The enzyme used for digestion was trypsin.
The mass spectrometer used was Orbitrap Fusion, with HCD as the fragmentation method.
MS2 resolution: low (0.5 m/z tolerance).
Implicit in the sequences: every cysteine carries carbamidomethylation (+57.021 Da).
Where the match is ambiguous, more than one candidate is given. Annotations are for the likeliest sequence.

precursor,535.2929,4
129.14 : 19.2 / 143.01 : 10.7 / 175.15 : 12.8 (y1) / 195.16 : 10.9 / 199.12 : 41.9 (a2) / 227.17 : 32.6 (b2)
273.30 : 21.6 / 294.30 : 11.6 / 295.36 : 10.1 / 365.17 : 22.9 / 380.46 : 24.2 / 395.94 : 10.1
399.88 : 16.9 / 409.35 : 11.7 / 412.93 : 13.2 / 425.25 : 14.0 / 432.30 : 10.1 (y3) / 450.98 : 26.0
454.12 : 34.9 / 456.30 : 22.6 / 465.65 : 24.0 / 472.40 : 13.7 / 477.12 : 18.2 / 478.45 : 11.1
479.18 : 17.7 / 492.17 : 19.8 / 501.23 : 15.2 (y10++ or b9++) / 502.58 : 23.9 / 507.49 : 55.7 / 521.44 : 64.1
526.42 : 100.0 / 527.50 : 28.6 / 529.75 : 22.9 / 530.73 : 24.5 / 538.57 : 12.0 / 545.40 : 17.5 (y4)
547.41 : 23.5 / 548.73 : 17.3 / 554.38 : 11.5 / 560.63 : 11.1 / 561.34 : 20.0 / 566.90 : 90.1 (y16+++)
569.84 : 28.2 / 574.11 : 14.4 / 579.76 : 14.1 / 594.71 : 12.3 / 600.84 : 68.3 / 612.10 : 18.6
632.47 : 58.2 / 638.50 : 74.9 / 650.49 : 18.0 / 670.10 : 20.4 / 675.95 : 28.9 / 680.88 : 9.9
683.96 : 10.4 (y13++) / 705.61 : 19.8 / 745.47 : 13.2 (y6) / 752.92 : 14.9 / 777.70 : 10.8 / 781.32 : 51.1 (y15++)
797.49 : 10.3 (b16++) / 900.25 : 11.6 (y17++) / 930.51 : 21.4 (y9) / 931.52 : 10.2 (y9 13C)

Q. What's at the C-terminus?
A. R, arginine.

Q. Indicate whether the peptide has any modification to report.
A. None to report.

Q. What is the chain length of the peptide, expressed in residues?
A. 20 residues long.

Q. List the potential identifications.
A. ILLTHGHIDHAGGAAELKER (0.99)

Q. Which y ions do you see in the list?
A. y1, y3, y4, y6, y9, y13, y15, y16 and y17.